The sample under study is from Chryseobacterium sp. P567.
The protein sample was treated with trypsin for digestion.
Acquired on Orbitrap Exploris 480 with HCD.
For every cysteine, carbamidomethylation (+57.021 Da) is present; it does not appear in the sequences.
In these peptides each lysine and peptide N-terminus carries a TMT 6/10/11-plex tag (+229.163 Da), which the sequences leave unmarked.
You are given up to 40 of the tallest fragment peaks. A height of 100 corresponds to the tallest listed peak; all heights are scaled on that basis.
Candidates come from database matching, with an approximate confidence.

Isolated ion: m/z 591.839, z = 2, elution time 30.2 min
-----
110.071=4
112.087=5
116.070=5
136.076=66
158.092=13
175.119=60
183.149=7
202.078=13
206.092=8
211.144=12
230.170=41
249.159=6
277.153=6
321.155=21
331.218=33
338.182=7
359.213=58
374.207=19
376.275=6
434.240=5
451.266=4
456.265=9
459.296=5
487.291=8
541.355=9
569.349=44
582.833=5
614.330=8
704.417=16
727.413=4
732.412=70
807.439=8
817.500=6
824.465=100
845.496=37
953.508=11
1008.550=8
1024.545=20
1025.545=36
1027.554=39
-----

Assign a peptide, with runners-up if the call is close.
EPLYLYR
P(correct): 99%

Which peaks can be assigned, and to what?
imm(R-NH3) 112.087
imm(Y) 136.076
y1-NH3 158.092
y1 175.119
internal PL-CO 183.149
internal PL 211.144
cleaved tag 230.170
internal LY-CO 249.159
internal LY 277.153
y2-NH3 321.155
a1 331.218
y2 338.182
b1 359.213
internal PLY 374.207
y3-NH3 434.240
y3 451.266
b2 456.265
internal PLYL 487.291
a3 541.355
b3 569.349
precursor-H2O++ 582.833
y4 614.330
a4 704.417
y5 727.413
b4 732.412
y6-NH3 807.439
a5 817.500
y6 824.465
b5 845.496

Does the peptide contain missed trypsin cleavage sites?
No site was missed.